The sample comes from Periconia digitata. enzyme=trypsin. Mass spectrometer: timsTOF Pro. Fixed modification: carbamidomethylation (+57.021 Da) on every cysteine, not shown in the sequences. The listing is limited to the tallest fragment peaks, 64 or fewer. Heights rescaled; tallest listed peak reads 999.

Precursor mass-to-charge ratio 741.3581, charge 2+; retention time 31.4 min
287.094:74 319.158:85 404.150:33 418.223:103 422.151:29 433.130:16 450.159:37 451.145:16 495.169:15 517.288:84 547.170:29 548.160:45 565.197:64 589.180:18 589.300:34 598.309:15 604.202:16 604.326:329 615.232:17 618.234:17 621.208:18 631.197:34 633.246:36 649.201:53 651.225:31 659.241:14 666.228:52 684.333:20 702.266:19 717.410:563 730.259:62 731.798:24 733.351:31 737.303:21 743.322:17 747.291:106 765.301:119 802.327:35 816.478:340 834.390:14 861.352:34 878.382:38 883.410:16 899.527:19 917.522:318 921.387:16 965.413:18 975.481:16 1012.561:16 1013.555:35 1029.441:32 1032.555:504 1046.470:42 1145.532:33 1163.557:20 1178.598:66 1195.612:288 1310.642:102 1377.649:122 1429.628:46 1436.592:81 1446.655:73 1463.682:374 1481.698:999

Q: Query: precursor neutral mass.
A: 1480.702 Da, obtained as 2 × (m/z − 1.00728).

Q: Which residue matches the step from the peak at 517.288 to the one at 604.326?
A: The distance between the peaks is 87.038, which fits the residue mass of serine (S), 87.032.

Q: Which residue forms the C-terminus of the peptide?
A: Lysine, symbol K.

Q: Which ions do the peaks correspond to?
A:
* 319.158 = y3 +GDK
* 418.223 = y4 +V
* 517.288 = y5 +V
* 604.326 = y6 +S
* 717.410 = y7 +L
* 816.478 = y8 +V
* 917.522 = y9 +T
* 1032.555 = y10 +D
* 1195.612 = y11 +Y
* 598.309 = y11²⁺
* 1310.642 = y12 +D
* 684.333 = y13²⁺ +G
* 287.094 = b3 +NGD
* 450.159 = b4 +Y
* 666.228 = b6 +DT
* 765.301 = b7 +V
* 878.382 = b8 +L
* 965.413 = b9 +S
* 1163.557 = b11 +VV
* 1178.598 = y11-NH3
* 589.300 = y11-H2O²⁺
* 433.130 = b4-NH3
* 547.170 = b5-H2O
* 548.160 = b5-NH3
* 649.201 = b6-NH3
* 747.291 = b7-H2O
* 861.352 = b8-NH3
* 1046.470 = b10-H2O
* 1145.532 = b11-H2O
* 737.303 = a7
* 1481.698 = p
* 451.145 = internal-GDYD
* 495.169 = internal-DYDT

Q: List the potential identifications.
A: NGDYDTVLSVVGDK (confidence 0.99)

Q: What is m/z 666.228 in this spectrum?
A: m/z 666.228 is labelled b6, which refers to the first 6 residues (NGDYDT), charge 1+.

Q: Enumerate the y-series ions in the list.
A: y3, y4, y5, y6, y7, y8, y9, y10, y11, y12 and y13.